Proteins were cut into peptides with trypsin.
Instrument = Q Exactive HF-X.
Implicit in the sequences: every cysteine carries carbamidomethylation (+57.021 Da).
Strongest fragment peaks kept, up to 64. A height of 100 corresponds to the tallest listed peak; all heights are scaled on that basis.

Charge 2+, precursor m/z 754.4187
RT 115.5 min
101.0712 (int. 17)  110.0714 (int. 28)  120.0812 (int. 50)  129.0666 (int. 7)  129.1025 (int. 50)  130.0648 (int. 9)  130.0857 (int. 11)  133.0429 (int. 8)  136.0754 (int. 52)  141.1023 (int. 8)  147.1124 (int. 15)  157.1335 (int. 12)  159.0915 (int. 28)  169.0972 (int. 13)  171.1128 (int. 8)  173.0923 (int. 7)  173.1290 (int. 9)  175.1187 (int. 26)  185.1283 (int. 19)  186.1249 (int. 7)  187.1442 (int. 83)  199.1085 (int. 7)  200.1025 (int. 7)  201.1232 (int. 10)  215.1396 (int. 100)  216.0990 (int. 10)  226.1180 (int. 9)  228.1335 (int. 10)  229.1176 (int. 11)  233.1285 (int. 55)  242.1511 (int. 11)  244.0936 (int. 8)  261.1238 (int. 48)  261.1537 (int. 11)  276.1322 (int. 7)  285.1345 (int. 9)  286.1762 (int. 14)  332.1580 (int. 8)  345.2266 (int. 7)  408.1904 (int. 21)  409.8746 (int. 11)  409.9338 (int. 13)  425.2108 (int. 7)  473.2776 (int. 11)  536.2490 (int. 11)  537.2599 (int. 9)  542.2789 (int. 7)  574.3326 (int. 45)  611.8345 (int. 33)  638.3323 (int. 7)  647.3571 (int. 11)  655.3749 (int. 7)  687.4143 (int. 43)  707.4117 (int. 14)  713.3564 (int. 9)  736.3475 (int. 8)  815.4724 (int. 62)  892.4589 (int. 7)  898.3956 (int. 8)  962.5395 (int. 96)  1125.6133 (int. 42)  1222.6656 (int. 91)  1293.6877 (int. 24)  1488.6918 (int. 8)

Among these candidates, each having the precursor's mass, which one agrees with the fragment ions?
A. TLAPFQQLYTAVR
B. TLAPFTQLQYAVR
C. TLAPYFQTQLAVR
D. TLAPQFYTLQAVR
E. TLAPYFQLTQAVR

Answer: E
b and y ions matched: 9 for A, 9 for B, 12 for C, 11 for D and 14 for E.

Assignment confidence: 99%
Assigned peaks: 101.07 -> Imm-Q, 120.08 -> Imm-F, 136.08 -> Imm-Y, 141.10 -> AP-CO internal, 157.13 -> LA-CO internal, 169.10 -> AP internal, 171.11 -> AV internal, 175.12 -> y1+, 185.13 -> LA internal, 187.14 -> a2+, 200.10 -> QA internal, 215.14 -> b2+, 233.13 -> PY-CO internal, 242.15 -> QL internal, 261.12 -> PY internal, 276.13 -> FQ internal, 286.18 -> b3+, 345.23 -> y3+, 408.19 -> PYF internal, 473.28 -> y4+, 536.25 -> PYFQ internal, 574.33 -> y5+, 611.83 -> y10++, 647.36 -> y11++, 687.41 -> y6+, 815.47 -> y7+, 962.54 -> y8+, 1125.61 -> y9+, 1222.67 -> y10+, 1293.69 -> y11+